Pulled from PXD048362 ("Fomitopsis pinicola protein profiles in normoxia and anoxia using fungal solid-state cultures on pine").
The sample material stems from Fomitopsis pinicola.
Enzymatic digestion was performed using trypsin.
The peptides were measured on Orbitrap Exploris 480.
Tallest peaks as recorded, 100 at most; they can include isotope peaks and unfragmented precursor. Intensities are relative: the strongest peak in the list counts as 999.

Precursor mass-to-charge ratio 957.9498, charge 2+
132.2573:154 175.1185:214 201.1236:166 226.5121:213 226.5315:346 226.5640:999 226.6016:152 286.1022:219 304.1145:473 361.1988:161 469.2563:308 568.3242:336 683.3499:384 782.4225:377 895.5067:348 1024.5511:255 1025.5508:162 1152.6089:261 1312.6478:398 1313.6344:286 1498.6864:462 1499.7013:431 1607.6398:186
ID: TSDIGEC[+57.0215]QEIVDVFFR (99%)
Mods: carbamidomethylation on C7
Precursor mass error: +1.1 ppm
Matched intensity: 63%
Bond coverage: 11 of 15
Precursor neutral mass: 1913.885 Da
Stretches of unproven order: T1-D3, G5-E6
Peaks accounted for: 175.1185 y1, 469.2563 y3, 568.3242 y4, 683.3499 y5, 782.4225 y6, 895.5067 y7, 1024.5511 y8, 1152.6089 y9, 1312.6478 y10, 1498.6864 y12, 304.1145 b3, 286.1022 b3-18, 1025.5508 y8 M+1, 1499.7013 y12 M+1